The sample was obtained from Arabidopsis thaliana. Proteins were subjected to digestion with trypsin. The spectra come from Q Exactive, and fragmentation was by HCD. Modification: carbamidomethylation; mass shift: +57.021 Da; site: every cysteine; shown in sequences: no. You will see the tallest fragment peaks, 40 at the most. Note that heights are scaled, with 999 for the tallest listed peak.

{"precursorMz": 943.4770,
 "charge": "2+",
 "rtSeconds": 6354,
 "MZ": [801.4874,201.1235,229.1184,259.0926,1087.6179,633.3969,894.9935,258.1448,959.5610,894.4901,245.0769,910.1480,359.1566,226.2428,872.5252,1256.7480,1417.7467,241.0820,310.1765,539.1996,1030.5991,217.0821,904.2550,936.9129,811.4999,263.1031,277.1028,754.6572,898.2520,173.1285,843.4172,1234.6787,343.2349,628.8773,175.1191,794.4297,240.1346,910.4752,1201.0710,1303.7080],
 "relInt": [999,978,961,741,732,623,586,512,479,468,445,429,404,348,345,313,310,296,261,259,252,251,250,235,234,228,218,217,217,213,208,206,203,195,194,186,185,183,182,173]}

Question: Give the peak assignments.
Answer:
a2 173.1285
b2 201.1235
b3-18 240.1346
b3 258.1448
y2 310.1765
y5 633.3969
y16-98^2+ 794.4297
y7 801.4874
y16^2+ 843.4172
y8 872.5252
parent-98^2+ 894.4901
parent-98^2+ isotope 894.9935
y9 959.5610
y10 1030.5991
y11 1087.6179
y12 1234.6787
y13-98 1303.7080
y14-98 1417.7467

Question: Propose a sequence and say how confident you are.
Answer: SIGINS(ph)FGASAPAPLLYK (confident)

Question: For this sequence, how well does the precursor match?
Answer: A theoretical m/z of 943.4766 puts the error at +0.4 ppm.

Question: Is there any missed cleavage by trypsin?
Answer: No site was missed.

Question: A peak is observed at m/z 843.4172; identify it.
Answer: m/z 843.4172 is due to y16^2+, that is, the last 16 residues (GINSFGASAPAPLLYK), charge 2+.

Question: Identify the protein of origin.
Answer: Transketolase-1, chloroplastic (TKL-1, Q8RWV0), residues 707 to 724; number of other genes with the same peptide: 1.